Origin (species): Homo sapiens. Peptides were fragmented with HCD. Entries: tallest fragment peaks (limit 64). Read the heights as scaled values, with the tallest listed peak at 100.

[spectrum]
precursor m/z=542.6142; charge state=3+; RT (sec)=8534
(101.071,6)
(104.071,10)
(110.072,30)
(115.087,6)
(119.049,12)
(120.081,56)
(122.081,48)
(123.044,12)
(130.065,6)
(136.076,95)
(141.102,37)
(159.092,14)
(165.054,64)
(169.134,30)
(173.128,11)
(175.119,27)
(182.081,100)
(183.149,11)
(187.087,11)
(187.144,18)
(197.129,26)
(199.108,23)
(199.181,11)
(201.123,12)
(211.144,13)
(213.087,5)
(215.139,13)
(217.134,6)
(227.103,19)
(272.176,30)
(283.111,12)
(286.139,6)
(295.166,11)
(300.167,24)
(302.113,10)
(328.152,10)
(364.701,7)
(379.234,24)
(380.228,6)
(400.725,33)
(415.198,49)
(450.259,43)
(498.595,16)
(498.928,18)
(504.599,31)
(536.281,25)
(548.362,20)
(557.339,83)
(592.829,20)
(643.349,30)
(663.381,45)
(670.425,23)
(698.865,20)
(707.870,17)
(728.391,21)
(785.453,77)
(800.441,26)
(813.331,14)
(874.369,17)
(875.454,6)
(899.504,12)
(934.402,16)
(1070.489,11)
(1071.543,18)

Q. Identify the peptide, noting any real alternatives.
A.
1. GGPETLGDVHDFLLR [99%]

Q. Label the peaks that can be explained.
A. 175.119 [y(1) +R], 548.362 [y(4) +FLL], 663.381 [y(5) +D], 800.441 [y(6) +H], 400.725 [y(6)++], 899.504 [y(7) +V], 450.259 [y(7)++], 536.281 [y(9)++ +GD], 592.829 [y(10)++ +L], 643.349 [y(11)++ +T], 707.870 [y(12)++ +E], 504.599 [y(13)+++ +P], 698.865 [y(12)-H2O++], 286.139 [int. LGD], 328.152 [int. PET], 110.072 [immonium H], 120.081 [immonium F]